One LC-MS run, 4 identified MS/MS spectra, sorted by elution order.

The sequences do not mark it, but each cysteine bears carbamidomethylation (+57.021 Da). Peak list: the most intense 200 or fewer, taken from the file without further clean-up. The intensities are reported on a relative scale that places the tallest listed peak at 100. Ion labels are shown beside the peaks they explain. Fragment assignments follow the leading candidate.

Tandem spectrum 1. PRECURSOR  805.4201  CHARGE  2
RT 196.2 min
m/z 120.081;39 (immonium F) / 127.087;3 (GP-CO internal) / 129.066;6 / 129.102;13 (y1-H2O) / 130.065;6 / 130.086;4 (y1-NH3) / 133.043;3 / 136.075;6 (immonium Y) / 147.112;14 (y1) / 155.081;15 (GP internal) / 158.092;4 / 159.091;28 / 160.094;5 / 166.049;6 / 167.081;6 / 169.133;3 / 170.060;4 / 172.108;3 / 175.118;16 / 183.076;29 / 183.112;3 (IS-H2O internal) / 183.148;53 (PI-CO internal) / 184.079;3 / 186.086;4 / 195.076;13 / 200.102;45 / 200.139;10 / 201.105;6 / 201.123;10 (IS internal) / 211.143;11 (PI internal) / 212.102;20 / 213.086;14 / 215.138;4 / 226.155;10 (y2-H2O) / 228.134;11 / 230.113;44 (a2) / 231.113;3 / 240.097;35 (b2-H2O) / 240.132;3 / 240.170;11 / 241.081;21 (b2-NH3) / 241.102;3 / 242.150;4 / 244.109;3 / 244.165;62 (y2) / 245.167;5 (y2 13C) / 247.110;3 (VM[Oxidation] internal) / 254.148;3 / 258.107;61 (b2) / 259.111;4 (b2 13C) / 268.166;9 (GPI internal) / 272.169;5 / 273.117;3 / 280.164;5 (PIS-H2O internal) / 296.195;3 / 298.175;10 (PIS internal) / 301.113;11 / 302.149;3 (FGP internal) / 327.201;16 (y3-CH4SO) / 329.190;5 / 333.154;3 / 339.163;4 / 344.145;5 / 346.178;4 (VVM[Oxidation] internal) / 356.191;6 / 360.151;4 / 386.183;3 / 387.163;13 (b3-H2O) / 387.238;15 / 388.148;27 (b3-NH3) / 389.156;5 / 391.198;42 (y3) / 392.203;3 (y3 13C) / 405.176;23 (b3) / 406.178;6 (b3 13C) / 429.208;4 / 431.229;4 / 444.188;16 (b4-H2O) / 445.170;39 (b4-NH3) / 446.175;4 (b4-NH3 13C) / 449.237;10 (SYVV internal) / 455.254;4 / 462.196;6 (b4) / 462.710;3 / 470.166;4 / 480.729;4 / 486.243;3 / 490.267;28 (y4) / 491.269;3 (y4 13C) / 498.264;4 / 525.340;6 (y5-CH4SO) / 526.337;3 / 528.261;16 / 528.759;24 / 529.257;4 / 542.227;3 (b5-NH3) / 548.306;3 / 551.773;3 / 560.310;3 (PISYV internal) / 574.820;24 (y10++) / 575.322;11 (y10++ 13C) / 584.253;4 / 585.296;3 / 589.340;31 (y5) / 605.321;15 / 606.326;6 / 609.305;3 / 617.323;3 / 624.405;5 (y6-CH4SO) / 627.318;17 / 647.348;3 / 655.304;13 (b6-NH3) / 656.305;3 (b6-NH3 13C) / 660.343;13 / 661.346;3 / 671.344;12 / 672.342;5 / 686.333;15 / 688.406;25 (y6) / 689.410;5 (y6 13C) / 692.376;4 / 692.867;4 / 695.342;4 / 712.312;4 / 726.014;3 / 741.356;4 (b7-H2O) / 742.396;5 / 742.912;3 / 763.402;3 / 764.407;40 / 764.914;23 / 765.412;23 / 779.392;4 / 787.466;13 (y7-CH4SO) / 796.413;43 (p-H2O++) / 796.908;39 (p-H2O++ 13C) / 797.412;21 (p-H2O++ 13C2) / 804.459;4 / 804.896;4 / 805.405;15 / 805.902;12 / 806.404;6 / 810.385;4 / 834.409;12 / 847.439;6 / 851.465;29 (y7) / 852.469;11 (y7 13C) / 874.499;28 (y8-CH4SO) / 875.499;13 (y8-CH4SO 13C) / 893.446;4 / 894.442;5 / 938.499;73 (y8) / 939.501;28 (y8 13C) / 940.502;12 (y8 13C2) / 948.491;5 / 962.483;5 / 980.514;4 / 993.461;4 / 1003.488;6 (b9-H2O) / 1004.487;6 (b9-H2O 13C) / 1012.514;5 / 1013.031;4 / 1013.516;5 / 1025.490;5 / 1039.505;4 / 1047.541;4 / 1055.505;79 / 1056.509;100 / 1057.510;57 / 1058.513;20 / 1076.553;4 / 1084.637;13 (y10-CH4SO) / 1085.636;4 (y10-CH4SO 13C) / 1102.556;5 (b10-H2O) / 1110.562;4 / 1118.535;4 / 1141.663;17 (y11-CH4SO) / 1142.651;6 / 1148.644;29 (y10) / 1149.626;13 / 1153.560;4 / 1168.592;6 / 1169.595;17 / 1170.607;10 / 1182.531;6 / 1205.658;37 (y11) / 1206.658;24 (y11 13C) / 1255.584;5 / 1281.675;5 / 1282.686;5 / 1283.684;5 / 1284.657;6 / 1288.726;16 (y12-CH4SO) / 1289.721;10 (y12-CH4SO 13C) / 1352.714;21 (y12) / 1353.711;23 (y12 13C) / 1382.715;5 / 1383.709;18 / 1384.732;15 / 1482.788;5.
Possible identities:
1. QEFGPISYVVVM[Oxidation]PK - 99%
Matched intensity: 53%

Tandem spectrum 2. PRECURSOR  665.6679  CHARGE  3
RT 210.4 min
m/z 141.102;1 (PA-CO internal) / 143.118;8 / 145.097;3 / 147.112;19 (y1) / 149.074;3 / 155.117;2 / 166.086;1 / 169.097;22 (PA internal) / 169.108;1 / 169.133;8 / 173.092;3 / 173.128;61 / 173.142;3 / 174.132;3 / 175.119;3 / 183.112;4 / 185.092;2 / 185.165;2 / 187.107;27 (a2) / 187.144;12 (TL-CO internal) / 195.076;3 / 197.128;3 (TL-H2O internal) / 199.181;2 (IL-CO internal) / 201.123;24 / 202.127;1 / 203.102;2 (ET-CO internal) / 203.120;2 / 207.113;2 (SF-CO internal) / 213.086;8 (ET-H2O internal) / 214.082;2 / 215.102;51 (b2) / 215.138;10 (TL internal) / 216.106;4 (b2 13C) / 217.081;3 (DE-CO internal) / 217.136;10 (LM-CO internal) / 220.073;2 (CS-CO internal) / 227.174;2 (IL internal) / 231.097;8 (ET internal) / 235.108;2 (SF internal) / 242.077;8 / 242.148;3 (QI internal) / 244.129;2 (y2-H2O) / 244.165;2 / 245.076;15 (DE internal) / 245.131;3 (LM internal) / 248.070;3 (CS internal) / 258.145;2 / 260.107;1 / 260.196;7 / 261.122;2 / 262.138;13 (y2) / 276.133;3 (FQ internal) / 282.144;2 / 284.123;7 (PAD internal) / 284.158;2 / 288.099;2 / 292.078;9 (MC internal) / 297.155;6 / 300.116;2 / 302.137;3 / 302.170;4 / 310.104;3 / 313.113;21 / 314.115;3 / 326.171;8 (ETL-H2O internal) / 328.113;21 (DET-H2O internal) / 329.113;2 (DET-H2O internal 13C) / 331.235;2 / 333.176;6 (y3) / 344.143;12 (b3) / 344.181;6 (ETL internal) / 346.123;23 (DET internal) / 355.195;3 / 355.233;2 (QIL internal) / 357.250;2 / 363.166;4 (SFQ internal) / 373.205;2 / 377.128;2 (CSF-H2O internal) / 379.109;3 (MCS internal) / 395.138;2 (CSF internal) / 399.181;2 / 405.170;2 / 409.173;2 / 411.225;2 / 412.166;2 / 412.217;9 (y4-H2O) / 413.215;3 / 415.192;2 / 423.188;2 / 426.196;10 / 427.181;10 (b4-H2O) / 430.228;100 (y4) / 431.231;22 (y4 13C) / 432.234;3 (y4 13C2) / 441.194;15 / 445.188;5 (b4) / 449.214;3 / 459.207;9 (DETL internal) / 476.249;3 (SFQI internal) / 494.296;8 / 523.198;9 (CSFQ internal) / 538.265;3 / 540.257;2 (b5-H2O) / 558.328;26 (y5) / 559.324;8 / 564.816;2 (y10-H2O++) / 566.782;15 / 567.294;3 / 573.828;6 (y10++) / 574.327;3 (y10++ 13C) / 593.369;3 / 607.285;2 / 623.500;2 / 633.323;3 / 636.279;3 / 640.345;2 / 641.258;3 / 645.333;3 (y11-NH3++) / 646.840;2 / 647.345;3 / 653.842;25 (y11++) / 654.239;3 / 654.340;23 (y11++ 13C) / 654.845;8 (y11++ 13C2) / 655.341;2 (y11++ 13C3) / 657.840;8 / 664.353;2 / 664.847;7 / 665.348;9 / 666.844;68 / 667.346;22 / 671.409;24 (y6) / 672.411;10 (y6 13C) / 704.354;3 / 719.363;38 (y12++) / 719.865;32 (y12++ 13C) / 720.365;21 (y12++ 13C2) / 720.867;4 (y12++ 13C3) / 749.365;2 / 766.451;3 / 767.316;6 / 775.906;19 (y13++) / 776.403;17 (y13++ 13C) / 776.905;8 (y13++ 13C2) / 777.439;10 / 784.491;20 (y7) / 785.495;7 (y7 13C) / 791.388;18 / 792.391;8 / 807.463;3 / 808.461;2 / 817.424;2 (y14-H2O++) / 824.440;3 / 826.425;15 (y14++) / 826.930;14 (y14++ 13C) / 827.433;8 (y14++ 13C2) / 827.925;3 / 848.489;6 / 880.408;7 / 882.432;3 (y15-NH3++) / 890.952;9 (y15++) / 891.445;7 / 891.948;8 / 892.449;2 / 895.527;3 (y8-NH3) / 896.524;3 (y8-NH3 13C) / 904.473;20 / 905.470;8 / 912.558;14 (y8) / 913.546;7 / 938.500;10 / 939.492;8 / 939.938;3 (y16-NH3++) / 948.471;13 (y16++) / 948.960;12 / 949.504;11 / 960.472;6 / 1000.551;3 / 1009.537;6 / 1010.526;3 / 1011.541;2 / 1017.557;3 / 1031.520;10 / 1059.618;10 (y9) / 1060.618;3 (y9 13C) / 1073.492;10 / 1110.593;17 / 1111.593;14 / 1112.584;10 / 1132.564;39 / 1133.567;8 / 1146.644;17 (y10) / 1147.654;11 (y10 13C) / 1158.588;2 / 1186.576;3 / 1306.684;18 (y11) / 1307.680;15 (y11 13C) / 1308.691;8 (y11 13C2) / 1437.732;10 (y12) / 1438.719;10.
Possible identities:
1. VDETLMCSFQILKPADK - 99%
Matched intensity: 57%

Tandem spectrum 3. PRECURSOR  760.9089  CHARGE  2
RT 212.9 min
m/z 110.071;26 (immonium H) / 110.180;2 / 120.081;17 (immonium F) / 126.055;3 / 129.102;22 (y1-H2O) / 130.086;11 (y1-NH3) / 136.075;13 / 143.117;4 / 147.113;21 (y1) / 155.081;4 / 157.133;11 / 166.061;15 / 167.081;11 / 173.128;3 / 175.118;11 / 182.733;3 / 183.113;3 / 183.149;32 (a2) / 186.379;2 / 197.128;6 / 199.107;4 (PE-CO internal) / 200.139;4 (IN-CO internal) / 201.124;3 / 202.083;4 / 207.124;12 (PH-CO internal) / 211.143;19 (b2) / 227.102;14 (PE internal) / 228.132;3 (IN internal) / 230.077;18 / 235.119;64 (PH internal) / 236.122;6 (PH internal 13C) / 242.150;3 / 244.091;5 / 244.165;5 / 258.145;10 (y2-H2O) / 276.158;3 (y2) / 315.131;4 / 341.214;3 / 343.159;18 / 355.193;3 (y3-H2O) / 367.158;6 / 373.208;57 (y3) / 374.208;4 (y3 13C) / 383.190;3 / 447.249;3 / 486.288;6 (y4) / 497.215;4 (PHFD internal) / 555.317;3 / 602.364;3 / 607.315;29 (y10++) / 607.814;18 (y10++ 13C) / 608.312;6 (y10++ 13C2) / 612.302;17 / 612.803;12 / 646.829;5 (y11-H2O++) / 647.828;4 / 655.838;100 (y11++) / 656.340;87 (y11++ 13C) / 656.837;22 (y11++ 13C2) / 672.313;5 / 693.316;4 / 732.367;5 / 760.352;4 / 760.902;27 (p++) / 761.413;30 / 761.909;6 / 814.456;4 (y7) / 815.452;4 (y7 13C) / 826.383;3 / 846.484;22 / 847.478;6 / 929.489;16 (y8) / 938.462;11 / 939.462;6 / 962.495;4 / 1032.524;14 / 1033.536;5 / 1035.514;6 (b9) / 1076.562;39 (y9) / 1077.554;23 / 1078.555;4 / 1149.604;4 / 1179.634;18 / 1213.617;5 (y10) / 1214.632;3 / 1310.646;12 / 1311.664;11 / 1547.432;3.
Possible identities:
1. PLPHFDTINLPEK - 99%
Matched intensity: 64%

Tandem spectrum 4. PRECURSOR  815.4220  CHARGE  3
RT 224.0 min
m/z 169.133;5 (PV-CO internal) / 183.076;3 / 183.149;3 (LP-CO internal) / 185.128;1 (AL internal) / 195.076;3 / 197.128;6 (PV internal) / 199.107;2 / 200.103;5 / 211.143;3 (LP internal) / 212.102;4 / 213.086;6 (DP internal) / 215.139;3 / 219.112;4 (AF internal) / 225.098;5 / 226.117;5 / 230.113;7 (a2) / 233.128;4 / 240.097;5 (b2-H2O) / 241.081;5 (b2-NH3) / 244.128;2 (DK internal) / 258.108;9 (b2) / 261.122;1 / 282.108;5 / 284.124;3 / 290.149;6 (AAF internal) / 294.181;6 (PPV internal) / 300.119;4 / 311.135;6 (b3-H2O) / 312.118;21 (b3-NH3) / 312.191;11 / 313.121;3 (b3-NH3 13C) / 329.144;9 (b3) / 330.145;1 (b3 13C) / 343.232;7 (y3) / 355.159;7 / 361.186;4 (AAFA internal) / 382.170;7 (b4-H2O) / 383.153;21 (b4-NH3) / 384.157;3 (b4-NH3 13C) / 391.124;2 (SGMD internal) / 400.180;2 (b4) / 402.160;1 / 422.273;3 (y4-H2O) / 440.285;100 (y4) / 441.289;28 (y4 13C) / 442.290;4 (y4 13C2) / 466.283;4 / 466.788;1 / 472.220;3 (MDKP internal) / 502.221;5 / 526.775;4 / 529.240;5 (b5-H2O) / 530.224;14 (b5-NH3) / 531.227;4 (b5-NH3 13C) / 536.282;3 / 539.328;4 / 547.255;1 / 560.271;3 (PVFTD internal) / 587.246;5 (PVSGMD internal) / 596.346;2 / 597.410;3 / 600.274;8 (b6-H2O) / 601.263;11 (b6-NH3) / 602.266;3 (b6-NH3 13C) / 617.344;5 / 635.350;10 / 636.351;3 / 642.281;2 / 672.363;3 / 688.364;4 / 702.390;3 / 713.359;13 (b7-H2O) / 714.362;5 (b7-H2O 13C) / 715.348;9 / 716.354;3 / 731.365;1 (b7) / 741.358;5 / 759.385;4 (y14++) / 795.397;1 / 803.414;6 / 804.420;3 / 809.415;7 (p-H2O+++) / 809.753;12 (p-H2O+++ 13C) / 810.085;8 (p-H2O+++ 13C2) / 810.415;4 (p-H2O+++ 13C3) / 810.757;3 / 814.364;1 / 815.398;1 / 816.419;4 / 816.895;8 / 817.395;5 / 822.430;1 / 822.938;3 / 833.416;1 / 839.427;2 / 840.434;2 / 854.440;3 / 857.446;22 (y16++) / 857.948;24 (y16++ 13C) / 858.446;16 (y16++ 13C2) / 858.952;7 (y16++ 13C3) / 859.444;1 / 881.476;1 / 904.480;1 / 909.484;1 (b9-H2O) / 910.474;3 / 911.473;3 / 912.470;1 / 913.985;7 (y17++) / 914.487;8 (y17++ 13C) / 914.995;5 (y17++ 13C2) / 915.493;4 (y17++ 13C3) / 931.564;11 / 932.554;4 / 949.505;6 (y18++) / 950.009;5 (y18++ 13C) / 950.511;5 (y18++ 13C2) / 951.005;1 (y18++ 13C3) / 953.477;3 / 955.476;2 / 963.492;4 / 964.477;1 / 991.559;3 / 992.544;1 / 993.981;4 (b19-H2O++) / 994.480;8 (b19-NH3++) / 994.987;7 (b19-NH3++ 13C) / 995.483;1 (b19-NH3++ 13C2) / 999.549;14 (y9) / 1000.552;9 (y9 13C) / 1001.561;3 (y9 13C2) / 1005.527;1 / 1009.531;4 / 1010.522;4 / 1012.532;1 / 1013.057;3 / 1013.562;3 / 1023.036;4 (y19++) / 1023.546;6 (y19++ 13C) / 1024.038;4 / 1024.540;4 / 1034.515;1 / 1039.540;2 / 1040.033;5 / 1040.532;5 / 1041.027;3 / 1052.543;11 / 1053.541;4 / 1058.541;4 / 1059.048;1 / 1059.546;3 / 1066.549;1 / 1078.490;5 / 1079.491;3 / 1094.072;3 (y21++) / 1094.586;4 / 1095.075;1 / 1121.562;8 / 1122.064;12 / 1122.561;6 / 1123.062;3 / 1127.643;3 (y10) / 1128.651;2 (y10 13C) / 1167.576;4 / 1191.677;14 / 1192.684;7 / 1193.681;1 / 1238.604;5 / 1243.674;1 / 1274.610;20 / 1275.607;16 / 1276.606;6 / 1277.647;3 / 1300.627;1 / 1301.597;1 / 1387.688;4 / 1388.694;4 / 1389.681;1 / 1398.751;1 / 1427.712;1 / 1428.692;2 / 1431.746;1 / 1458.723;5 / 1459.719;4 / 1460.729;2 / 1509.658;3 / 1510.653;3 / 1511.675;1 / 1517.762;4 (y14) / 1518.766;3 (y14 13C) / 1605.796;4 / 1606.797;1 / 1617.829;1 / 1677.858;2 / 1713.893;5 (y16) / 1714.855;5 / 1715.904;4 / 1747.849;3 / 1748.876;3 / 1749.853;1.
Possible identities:
1. QEAAFALPVSGMDKPVFTDPPVK - 99%
Matched intensity: 55%

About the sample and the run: The analysed material came from Homo sapiens. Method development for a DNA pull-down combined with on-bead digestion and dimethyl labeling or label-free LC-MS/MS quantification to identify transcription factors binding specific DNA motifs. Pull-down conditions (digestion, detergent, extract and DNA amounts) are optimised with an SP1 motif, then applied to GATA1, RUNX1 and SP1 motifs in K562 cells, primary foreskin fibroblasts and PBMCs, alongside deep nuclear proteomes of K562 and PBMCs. Sample conditions: strain: K562; treatment: none (nuclear proteome); extract: nuclear extract, FASP digest; method: label-free, SAX fractionation; fraction: SAX pH 8. Fragmented by HCD.